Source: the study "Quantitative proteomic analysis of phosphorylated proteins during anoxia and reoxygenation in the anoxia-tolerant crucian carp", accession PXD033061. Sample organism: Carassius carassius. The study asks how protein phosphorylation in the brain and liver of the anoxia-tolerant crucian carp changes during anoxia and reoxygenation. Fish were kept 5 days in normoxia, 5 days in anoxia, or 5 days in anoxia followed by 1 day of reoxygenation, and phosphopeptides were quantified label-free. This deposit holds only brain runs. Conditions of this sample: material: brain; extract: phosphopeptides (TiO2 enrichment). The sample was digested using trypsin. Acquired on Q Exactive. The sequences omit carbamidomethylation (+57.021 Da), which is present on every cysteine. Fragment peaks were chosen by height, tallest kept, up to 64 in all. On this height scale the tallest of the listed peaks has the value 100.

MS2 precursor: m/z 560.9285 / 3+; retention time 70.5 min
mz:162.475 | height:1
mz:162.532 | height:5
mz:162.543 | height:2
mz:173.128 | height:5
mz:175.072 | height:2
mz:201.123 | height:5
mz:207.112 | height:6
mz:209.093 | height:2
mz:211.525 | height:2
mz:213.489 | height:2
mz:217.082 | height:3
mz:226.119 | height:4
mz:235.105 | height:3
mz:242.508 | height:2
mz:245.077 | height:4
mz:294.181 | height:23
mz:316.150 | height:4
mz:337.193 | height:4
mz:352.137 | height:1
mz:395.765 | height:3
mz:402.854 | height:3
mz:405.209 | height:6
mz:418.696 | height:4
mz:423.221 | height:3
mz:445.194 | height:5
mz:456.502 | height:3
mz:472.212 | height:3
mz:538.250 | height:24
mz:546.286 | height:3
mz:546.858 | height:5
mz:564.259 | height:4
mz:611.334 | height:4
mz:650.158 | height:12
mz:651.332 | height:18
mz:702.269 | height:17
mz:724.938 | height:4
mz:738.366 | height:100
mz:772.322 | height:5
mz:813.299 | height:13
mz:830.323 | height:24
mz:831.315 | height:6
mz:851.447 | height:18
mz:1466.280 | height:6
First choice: DKNNDDQISLDEFK [99%]
Modified residues: none | Calculated mass: 1679.7639 Da | Explained intensity: 75% | Cleavages seen: 8 of 13 | Source protein: Visinin-like protein 1 (LOC113117716, A0A6P6R9G7) | Protein positions: 159-172 | Precursor neutral mass: 1679.764 Da | Cleavage: one end was not made by the enzyme | Residues whose order the peaks leave open: D1-N4, F13-K14
Peak assignments: y2 at 294.181; y3 at 423.221; y4 at 538.250; y5 at 651.332; y6 at 738.366; y7 at 851.447; b4 at 472.212; b6 at 702.269; b7 at 830.323; y3-H2O at 405.209; b2-H2O at 226.119; b7-NH3 at 813.299; internal IS-CO at 173.128; internal IS at 201.123; internal DE-CO at 217.082; internal DE at 245.077; internal SLD at 316.150; internal SLDE at 445.194